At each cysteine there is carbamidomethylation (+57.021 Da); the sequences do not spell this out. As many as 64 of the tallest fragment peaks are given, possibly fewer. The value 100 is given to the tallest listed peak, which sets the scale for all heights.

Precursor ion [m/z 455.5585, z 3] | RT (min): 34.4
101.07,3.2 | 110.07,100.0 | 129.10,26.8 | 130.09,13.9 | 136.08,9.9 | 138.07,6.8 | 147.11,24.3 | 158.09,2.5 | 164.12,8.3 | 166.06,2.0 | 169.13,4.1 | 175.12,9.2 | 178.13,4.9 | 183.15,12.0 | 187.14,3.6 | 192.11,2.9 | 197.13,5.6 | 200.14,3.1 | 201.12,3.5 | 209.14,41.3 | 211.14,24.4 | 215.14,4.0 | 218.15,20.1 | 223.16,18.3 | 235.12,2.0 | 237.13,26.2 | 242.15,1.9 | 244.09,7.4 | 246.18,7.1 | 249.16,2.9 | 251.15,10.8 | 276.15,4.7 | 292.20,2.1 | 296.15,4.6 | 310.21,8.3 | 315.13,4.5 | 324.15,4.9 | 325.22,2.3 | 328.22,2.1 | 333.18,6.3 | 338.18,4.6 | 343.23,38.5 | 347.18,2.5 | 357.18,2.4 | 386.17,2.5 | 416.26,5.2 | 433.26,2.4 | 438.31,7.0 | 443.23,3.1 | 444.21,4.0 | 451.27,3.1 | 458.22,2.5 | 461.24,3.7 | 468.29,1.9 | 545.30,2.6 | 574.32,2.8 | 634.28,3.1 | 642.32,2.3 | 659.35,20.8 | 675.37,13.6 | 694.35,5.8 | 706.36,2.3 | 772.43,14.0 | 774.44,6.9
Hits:
#1 HWPTHPNNPHK (confidence 90%)
PTMs: none | Elemental formula: C62H85N21O15 | Share of listed intensity explained: 29% | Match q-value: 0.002 | Observed mass: 1363.654 Da | Residues whose order the peaks leave open: H1-W2, P3-H5, P6-H10
Matched peaks: y1 at 147.11; y6 at 706.36; b2 at 324.15; y1-H2O at 129.10; y1-NH3 at 130.09; a2 at 296.15; imm(H) at 110.07

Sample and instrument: Source organism: Staphylococcus aureus. The study asks how a phage-resistant clinical Staphylococcus aureus strain of sequence type 239 responds to infection with a Herelleviridae phage. Exponential cultures were either infected with phage vB_SauM-515A1 at MOI 10 or left uninfected for 30 min, in three biological replicates, and analysed by proteomics alongside transcriptomics. Cells were lysed with lysostaphin and deoxycholate, reduced with TCEP, alkylated with chloroacetamide, precipitated with chloroform-methanol, digested with trypsin and desalted on C18. Analysis was by nanoLC reversed-phase C18 on a Q Exactive HF-X with nano-ESI. Recorded for this sample: strain: SA191REV (sequence type 239); material: cells; medium: LB. The protease used was trypsin.